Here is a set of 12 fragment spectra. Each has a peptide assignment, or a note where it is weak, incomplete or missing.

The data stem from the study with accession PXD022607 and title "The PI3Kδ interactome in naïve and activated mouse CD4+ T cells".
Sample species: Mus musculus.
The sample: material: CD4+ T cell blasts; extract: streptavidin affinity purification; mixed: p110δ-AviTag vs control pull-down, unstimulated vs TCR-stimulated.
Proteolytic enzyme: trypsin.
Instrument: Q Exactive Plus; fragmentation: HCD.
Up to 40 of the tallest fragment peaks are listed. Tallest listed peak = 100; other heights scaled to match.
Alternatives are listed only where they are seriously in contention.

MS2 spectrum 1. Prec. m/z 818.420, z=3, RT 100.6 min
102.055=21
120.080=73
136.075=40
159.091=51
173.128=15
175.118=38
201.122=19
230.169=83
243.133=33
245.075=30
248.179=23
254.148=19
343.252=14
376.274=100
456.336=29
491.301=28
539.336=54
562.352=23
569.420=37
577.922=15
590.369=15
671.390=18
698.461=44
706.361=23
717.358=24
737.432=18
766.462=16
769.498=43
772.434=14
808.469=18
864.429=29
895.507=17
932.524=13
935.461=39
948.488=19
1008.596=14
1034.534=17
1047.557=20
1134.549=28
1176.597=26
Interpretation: [TMT6plex]-NFSGAELEGLVRAAQSTAMN[Deamidated]R isolated at M+1 (prob. 35%); [TMT6plex]-NFSGAELEGLVRAAQSTAMNR isolated at M+2 (prob. 15%); none of these (prob. 50%)
Peak annotations (top candidate): {"imm. E": 102.055, "imm. F": 120.080, "y1": 175.118, "whole tag": 230.169, "b5": 706.361, "b7": 948.488, "b9": 1134.549}

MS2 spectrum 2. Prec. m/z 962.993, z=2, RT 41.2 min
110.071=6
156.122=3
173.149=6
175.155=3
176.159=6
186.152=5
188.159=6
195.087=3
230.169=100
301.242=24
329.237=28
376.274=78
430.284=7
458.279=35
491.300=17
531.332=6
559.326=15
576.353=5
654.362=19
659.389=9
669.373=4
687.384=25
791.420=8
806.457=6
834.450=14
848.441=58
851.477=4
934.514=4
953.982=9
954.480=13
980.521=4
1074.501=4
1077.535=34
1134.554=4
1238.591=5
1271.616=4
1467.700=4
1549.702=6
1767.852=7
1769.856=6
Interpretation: [TMT6plex]-VETQFQN[Deamidated]GHYDK[TMT6plex] (prob. 99%)
Mods: a TMT 6/10/11-plex tag on the N-terminus, deamidation on N7 and a TMT 6/10/11-plex tag on K12 | Elemental formula: C80[13C]8H131N19[15N]2O27 | Share of listed intensity explained: 90% | Stretches of unproven order: Q6-N7
Peak annotations: {"imm. H": 110.071, "GH internal": 195.087, "whole tag": 230.169, "a1": 301.242, "b1": 329.237, "y1": 376.274, "a2": 430.284, "b2": 458.279, "y2": 491.300, "a3": 531.332, "b3": 559.326, "y3": 654.362, "a4": 659.389, "b4-H2O": 669.373, "b4": 687.384, "y4": 791.420, "a5": 806.457, "b5": 834.450, "y5": 848.441, "precursor-H2O++": 953.982, "precursor-NH3++": 954.480, "y7-NH3": 1074.501, "b7": 1077.535, "b8": 1134.554, "y8": 1238.591, "b9": 1271.616, "y10": 1467.700, "b11": 1549.702}

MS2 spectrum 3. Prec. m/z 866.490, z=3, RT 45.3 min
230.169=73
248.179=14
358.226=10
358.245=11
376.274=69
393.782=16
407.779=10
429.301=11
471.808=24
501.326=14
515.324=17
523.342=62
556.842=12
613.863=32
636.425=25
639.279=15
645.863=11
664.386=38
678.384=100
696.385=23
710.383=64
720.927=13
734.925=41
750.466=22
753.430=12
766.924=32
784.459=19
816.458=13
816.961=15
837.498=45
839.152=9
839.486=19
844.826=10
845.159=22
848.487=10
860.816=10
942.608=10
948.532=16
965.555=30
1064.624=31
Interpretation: [TMT6plex]-QK[TMT6plex]VQSM[Oxidation]NEIVQSNLFK[TMT6plex] isolated at M+1 (prob. 99%)
Mods: a TMT 6/10/11-plex tag on the N-terminus, a TMT 6/10/11-plex tag on K2, oxidation on M6 and a TMT 6/10/11-plex tag on K16 | Elemental formula: C106[13C]12H197N26[15N]3O33S | Share of listed intensity explained: 60% | Stretches of unproven order: M6-N7
Peak annotations: {"whole tag": 230.169, "b1": 358.226, "b2++": 358.245, "y1": 376.274, "b3++": 407.779, "b4++": 471.808, "b5++": 515.324, "y2": 523.342, "y3": 636.425, "b7++": 645.863, "b8++": 710.383, "y4": 750.466, "b9++": 766.924, "b10++": 816.458, "b10++ isotope": 816.961, "y5": 837.498, "precursor-CH4SO+++": 844.826, "precursor-CH4SO+++ isotope": 845.159, "b4": 942.608, "y6-NH3": 948.532, "y6": 965.555, "y7": 1064.624}

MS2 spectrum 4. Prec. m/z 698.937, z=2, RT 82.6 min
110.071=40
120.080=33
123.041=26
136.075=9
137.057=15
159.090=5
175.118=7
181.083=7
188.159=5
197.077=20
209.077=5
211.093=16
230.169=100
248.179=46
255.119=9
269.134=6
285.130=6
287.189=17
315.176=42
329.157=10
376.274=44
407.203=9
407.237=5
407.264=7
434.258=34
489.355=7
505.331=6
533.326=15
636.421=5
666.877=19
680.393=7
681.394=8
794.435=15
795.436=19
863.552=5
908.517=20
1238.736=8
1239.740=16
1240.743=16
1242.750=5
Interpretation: [TMT6plex]-GFVFNLIK[TMT6plex] isolated at M+1 (prob. 99%)
Mods: a TMT 6/10/11-plex tag on the N-terminus and a TMT 6/10/11-plex tag on K8 | Elemental formula: C63[13C]8H112N12[15N]2O14 | Share of listed intensity explained: 45% | Stretches of unproven order: none
Peak annotations: {"imm. F": 120.080, "whole tag": 230.169, "b1": 287.189, "y1": 376.274, "b2": 434.258, "y2": 489.355, "a3": 505.331, "b3": 533.326, "b4": 680.393, "b4 isotope": 681.394, "b5": 794.435, "b5 isotope": 795.436, "y5": 863.552}

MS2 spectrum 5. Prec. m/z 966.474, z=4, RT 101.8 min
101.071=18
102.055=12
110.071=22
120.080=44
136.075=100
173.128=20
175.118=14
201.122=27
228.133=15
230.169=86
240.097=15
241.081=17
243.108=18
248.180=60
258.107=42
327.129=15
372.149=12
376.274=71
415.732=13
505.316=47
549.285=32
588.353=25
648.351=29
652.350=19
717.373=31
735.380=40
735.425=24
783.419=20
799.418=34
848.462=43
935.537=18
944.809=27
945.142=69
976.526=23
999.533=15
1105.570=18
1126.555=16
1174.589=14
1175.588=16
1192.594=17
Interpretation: [TMT6plex]-FGDVSLQESINQEN[Deamidated]FELVQEYYSIFM[Oxidation]EK[TMT6plex] isolated at M+1 (prob. 30%); [TMT6plex]-FGDVSLQESIN[Deamidated]QENFELVQEYYSIFM[Oxidation]EK[TMT6plex] isolated at M+1 (prob. 25%); [TMT6plex]-FGDVSLQESINQENFELVQEYYSIFM[Oxidation]EK[TMT6plex] isolated at M+2 (prob. 20%); [TMT6plex]-FGDVSLQESINQ[Deamidated]ENFELVQEYYSIFM[Oxidation]EK[TMT6plex] isolated at M+1 (prob. 5%); none of these (prob. 20%)
Peak annotations (top candidate): {"imm. Q": 101.071, "imm. E": 102.055, "imm. F": 120.080, "imm. Y": 136.075, "SL-CO internal": 173.128, "SL internal": 201.122, "IN internal": 228.133, "whole tag": 230.169, "QE-H2O internal": 240.097, "NQ internal": 243.108, "QE internal": 258.107, "NQE internal": 372.149, "y1": 376.274, "y2": 505.316, "b3": 549.285, "y3-CH4SO": 588.353, "b4": 648.351, "y3": 652.350, "b5-H2O": 717.373, "b5": 735.380, "y4-CH4SO": 735.425, "y4": 799.418, "b6": 848.462, "y6-CH4SO": 935.537, "b7": 976.526, "y6": 999.533, "b8": 1105.570, "b9-H2O": 1174.589, "b9-H2O isotope": 1175.588, "b9": 1192.594}

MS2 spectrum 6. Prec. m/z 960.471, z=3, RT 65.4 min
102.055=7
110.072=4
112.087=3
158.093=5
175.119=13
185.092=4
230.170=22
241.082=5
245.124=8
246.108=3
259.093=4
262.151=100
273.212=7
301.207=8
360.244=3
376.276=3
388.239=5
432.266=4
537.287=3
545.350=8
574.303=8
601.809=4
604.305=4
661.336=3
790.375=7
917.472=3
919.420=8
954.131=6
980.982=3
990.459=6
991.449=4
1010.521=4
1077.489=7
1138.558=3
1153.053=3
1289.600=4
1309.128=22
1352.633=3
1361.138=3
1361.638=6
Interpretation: [TMT6plex]-ASGESEEASPSLTAEEREALGGLDSR isolated at M+2 (prob. 99%)
Mods: a TMT 6/10/11-plex tag on the N-terminus | Elemental formula: C114[13C]4H194N33[15N]O49 | Share of listed intensity explained: 77% | Stretches of unproven order: G3-E4, P10-E15, E18-L20, G21-D24
Peak annotations: {"imm. E": 102.055, "imm. R-NH3": 112.087, "y1-NH3": 158.093, "y1": 175.119, "SP internal": 185.092, "whole tag": 230.170, "EE-H2O internal": 241.082, "y2-NH3": 245.124, "EE internal": 259.093, "y2": 262.151, "a1": 273.212, "b1": 301.207, "a2": 360.244, "b2": 388.239, "y10++": 537.287, "b4": 574.303, "y11++": 601.809, "y6": 604.305, "b5": 661.336, "b6": 790.375, "y9": 917.472, "b7": 919.420, "precursor-NH3+++": 954.131, "b8": 990.459, "b9": 1077.489}

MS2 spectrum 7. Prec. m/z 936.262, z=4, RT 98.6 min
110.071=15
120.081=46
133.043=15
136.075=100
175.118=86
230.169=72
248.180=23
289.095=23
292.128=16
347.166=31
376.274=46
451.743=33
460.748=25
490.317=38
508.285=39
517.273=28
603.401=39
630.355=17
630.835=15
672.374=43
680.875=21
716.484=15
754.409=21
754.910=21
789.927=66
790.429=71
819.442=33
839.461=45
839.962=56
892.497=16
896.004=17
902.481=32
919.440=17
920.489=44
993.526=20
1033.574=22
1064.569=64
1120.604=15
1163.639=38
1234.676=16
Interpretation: [TMT6plex]-K[TMT6plex]DDLQTNSFAVLLTQGLESNDFEILNK[TMT6plex] isolated at M+2 (prob. 85%); none of these (prob. 15%)
Mods: a TMT 6/10/11-plex tag on the N-terminus, a TMT 6/10/11-plex tag on K1 and a TMT 6/10/11-plex tag on K27 | Elemental formula: C158[13C]12H274N37[15N]3O53 | Share of listed intensity explained: 41% | Stretches of unproven order: K1-S8, L13-E23
Peak annotations: {"imm. F": 120.081, "whole tag": 230.169, "y1": 376.274, "y2": 490.317, "y3": 603.401, "b8++": 680.875, "y4": 716.484, "b9++": 754.409, "b9++ isotope": 754.910, "b10++": 789.927, "b10++ isotope": 790.429, "b11++": 839.461, "b11++ isotope": 839.962, "b12++": 896.004}

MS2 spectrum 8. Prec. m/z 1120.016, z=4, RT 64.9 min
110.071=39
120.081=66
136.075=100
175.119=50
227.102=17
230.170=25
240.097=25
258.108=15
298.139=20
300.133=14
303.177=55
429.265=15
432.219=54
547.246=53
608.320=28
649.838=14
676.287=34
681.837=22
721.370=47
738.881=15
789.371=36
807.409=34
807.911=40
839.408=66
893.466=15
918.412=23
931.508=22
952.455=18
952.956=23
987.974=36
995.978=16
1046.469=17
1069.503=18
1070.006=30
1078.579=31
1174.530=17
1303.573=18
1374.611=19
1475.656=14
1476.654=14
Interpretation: [TMT6plex]-AQYEPLFHM[Dioxidation]LSDPEAYVFTC[Carbamidomethyl]VNQTAEQQELEDEQR (prob. 80%); none of these (prob. 20%)
Peak annotations: {"imm. H": 110.071, "imm. F": 120.081, "imm. Y": 136.075, "y1": 175.119, "EP internal": 227.102, "whole tag": 230.170, "EQ-H2O internal": 240.097, "EQ internal": 258.108, "PEA internal": 298.139, "y2": 303.177, "b2": 429.265, "y3": 432.219, "y4": 547.246, "b8++": 608.320, "y5": 676.287, "b4": 721.370, "y6": 789.371, "y7": 918.412, "b6": 931.508, "b15++": 995.978, "y8": 1046.469, "b7": 1078.579, "y9": 1174.530, "y10": 1303.573, "y11": 1374.611, "y12": 1475.656, "y12 isotope": 1476.654}

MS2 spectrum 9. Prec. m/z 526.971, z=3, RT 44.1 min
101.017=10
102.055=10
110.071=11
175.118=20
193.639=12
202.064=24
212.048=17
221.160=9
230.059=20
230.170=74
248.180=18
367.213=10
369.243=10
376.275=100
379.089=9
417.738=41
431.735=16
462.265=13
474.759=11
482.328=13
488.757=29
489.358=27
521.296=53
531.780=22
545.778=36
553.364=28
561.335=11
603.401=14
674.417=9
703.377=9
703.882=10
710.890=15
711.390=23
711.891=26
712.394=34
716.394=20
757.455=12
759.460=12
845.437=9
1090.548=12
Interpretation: [TMT6plex]-RLAM[Dioxidation]ENNIK[TMT6plex] (prob. 90%)
Mods: a TMT 6/10/11-plex tag on the N-terminus, dioxidation on M4 and a TMT 6/10/11-plex tag on K9 | Elemental formula: C61[13C]8H121N17[15N]2O20S | Share of listed intensity explained: 57% | Stretches of unproven order: L2-M4
Peak annotations: {"imm. E": 102.055, "b1++": 193.639, "whole tag": 230.170, "b4++": 367.213, "y1": 376.275, "b5++": 431.735, "b2-NH3": 482.328, "b6++": 488.757, "y2": 489.358, "precursor-NH3+++": 521.296, "y7-H2O++": 531.780, "b7++": 545.778, "b3-NH3": 553.364, "y3": 603.401, "b4-NH3": 716.394, "b5-NH3": 845.437, "b7": 1090.548}

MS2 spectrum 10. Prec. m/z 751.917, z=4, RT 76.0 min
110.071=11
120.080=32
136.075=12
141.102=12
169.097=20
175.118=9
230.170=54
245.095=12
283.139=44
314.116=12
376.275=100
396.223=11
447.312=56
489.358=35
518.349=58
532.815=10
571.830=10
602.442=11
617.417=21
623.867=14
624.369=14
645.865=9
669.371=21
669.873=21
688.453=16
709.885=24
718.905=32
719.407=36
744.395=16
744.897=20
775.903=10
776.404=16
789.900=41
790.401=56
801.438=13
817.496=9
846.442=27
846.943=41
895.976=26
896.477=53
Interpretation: [TMT6plex]-EK[TMT6plex]NPNTFEC[Carbamidomethyl]IVPANIEAVAAK[TMT6plex] isolated at M+2 (prob. 80%); [TMT6plex]-EK[TMT6plex]NPNTFEC[Carbamidomethyl]IVPAN[Deamidated]IEAVAAK[TMT6plex] isolated at M+1 (prob. 20%)
Peak annotations (top candidate): {"imm. F": 120.080, "PA-CO internal": 141.102, "PA internal": 169.097, "whole tag": 230.170, "PAN internal": 283.139, "y1": 376.275, "PANI internal": 396.223, "y2": 447.312, "y3": 518.349, "b6++": 571.830, "y4": 617.417, "y5": 688.453, "b8++": 709.885, "b9++": 789.900, "b9++ isotope": 790.401, "y6": 817.496, "b10++": 846.442, "b10++ isotope": 846.943, "b11++": 895.976, "b11++ isotope": 896.477}

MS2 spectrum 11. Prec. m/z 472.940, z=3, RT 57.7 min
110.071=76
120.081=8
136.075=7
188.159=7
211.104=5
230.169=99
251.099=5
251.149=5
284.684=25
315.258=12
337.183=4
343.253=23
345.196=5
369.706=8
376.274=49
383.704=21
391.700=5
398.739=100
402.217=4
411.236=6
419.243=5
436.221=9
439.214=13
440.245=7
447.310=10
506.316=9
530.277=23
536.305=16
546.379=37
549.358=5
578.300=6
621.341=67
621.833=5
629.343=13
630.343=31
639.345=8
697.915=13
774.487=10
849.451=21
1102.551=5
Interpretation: [TMT6plex]-LYDIDVAK[TMT6plex], carrying a sodium ion in place of a proton (+21.982 Da) at an undetermined site (prob. 90%)
Peak annotations: {"imm. Y": 136.075, "whole tag": 230.169, "a1": 315.258, "b1": 343.253, "y1": 376.274, "y5++": 398.739, "y2": 447.310, "b2": 506.316, "y3": 546.379, "b3": 621.341}

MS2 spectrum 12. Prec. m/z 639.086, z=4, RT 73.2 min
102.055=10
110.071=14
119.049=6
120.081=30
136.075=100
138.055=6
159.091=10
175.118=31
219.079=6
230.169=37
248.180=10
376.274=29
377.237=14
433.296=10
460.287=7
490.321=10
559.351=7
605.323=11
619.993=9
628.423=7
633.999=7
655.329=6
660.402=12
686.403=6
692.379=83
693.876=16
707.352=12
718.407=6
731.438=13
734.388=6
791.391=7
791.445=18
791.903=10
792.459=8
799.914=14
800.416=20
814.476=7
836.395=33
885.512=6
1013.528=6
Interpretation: [TMT6plex]-FLSDVYPDGFK[Acetyl]GHTLTLSER (prob. 35%); none of these (prob. 65%)
Peak annotations: {"imm. E": 102.055, "imm. H": 110.071, "imm. F": 120.081, "imm. Y": 136.075, "y1": 175.118, "whole tag": 230.169, "b1": 377.237, "b2": 490.321, "y5": 605.323, "b4": 692.379, "y6": 718.407, "b5": 791.445, "y9": 1013.528}